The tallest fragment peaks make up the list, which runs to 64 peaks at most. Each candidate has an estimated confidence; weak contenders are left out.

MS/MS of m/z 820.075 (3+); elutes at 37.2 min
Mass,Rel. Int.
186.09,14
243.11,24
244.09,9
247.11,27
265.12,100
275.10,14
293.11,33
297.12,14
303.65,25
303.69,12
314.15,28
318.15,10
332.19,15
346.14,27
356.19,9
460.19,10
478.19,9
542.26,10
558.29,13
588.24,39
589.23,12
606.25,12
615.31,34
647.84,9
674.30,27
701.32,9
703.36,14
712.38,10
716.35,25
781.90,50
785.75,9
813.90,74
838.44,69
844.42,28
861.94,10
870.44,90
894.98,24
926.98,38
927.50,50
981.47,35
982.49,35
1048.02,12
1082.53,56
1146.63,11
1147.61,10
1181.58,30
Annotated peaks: 332.19: y3, 558.29: y5, 615.31: y6, 716.35: y7, 844.42: y8, 981.47: y9, 1082.53: y10, 1181.58: y11, 647.84: y12++, 813.90: y15++, 870.44: y16++, 926.98: y17++, 1048.02: y19++, 293.11: b2, 478.19: b4, 606.25: b5, 703.36: y13-NH3++, 781.90: y15-CH4SO++, 838.44: y16-CH4SO++, 861.94: y16-NH3++, 894.98: y17-CH4SO++, 982.49: y18-NH3++, 275.10: b2-H2O, 346.14: b3-H2O, 460.19: b4-H2O, 588.24: b5-H2O, 589.23: b5-NH3, 701.32: b6-H2O, 265.12: a2, 186.09: int(AN), 243.11: int(NQ), 314.15: int(ANQ), 318.15: int(LGM[+15.9949]), 356.19: int(NQI)
Putative IDs: {"EYANQILGM[+15.9949]QLVTHQTGPEGQK": "99%"}
Calculated mass: 2457.1958 Da
Intensity explained: 82%
Backbone bonds with an ion: 15 of 21
Neutral mass: 2457.203 Da
Order not fixed by the main ion series: E1-Y2, G8-Q10, P18-E19, G20-K22

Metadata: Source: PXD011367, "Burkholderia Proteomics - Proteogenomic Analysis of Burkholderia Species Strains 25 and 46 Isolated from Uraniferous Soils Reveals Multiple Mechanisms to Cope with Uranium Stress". The origin of the sample is Burkholderia sp. H5.7(2011). Recorded for this sample: strain: SRS-46; genome: SAMN08567954; material: cells; treatment: uranyl nitrate; dose: 1000 µM uranium; time: 1 day; medium: 4 M medium with 0.04% yeast extract. Enzyme used for proteolysis: trypsin. Note that the instrument was Q Exactive.